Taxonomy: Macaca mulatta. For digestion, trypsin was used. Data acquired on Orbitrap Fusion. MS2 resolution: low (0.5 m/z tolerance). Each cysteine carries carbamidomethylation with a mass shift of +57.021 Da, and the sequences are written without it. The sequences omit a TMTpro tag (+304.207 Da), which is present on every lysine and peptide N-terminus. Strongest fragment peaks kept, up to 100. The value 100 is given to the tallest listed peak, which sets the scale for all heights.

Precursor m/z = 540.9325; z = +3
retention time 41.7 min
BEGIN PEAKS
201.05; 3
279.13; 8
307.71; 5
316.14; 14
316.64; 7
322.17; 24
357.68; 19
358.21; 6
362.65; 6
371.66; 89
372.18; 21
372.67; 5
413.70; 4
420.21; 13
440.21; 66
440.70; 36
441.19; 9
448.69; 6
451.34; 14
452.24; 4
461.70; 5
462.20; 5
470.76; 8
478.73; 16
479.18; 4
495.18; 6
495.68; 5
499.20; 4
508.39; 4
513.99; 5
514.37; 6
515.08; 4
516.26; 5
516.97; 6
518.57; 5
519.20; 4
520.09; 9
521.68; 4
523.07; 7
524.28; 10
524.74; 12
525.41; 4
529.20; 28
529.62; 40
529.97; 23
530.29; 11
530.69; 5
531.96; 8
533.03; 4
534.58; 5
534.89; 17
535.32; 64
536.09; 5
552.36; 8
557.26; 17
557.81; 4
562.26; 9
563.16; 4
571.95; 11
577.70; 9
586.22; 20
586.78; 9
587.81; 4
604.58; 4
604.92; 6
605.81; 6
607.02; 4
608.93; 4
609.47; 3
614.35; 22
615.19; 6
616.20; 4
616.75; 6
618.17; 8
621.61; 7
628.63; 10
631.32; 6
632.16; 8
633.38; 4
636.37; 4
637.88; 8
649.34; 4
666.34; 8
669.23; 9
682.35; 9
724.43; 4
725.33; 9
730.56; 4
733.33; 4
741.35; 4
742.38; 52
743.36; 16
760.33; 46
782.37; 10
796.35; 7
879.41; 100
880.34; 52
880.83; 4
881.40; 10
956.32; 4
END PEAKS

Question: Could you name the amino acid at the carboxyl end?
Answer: Arginine, symbol R.

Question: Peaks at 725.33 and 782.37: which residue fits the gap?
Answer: Gap: 57.04 | Match: glycine (G) | Residue mass: 57.02

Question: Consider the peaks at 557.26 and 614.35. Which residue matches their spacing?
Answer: The residue mass of glycine (G) is 57.02, which matches the gap of 57.09.

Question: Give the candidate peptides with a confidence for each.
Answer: DHGQPGYNSWR
Posterior probability: 99%
Next best: none close

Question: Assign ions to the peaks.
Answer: 371.66 b4^2, 420.21 b1 or b5^2, 440.21 y7^2, 448.69 b6^2, 535.32 parent-H2O^3, 557.26 b2, 562.26 y4, 563.16 y4 iso1, 614.35 b3, 615.19 b3 iso1, 725.33 y5, 742.38 b4, 743.36 b4 iso1, 782.37 y6, 879.41 y7, 880.34 y7 iso1

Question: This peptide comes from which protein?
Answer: Lactoperoxidase (EGK_08576, G7NHR9), residues 560 to 570 (other genes whose proteins hold it: 1).

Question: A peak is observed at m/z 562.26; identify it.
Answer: m/z 562.26 represents y4, namely the last 4 residues (NSWR), charge 1+.

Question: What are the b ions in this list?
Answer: b2, b3, b4 and b6.